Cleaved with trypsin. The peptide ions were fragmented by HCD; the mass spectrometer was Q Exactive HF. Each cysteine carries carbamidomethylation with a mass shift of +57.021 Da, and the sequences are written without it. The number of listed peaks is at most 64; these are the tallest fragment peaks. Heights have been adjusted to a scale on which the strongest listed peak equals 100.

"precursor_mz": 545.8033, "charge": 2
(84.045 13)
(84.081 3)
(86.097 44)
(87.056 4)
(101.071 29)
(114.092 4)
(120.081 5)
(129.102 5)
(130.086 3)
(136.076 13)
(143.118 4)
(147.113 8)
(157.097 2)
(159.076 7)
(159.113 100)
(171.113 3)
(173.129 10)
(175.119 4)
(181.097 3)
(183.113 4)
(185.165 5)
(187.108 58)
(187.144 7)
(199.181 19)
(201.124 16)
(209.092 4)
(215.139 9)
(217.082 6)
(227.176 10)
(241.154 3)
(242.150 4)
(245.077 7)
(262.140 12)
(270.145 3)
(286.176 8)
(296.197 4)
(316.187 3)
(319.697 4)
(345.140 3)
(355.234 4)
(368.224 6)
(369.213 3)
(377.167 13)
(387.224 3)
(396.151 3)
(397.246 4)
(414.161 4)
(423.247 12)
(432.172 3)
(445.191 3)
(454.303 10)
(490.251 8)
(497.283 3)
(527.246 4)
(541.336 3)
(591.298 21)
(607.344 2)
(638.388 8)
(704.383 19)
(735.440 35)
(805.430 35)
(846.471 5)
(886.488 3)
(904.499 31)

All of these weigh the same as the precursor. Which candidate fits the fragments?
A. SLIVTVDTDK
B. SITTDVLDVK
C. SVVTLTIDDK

(C)
The number of matched b and y ions is 3 for A, 2 for B and 11 for C.

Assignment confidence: very high
Assigned peaks: 84.081 K-NH3 immonium; 86.097 L/I immonium; 129.102 y(1)-H2O+; 130.086 y(1)-NH3+; 147.113 y(1)+; 159.113 a(2)+; 173.129 int VT-CO; 183.113 int VT-H2O; 187.108 b(2)+; 187.144 int TL-CO; 201.124 int VT; 215.139 int TL; 262.140 y(2)+; 286.176 b(3)+; 316.187 int TLT; 369.213 b(4)-H2O+; 377.167 y(3)+; 387.224 b(4)+; 445.191 int TIDD; 490.251 y(4)+; 591.298 y(5)+; 704.383 y(6)+; 805.430 y(7)+; 886.488 y(8)-H2O+; 904.499 y(8)+